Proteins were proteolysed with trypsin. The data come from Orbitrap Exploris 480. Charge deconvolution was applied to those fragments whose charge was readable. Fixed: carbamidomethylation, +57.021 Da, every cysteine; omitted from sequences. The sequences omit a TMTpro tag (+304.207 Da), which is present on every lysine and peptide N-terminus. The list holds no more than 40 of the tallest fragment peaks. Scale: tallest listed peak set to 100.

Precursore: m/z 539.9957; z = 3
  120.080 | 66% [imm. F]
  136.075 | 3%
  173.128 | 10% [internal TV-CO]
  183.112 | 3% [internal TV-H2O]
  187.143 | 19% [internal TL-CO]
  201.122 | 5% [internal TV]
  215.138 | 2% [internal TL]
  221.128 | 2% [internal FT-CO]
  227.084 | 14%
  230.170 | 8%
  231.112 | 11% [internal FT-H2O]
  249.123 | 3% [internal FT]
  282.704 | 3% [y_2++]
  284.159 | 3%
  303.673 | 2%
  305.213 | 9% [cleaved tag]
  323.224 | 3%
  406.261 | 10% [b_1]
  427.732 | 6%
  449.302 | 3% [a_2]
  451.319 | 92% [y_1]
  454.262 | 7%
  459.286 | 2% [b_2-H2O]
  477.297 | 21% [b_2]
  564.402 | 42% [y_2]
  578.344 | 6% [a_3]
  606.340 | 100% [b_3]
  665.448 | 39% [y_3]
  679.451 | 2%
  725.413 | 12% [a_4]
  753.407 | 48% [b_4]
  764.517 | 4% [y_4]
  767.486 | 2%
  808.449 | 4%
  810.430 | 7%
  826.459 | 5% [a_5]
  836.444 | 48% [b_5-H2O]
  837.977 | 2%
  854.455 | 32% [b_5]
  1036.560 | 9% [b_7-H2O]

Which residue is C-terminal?
Lysine, i.e. K.

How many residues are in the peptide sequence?
Its length is 9 residues.

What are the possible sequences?
TAEFTVTLK
Estimated probability: 99%

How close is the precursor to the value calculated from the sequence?
Calc. m/z 539.9951, error +1.1 ppm.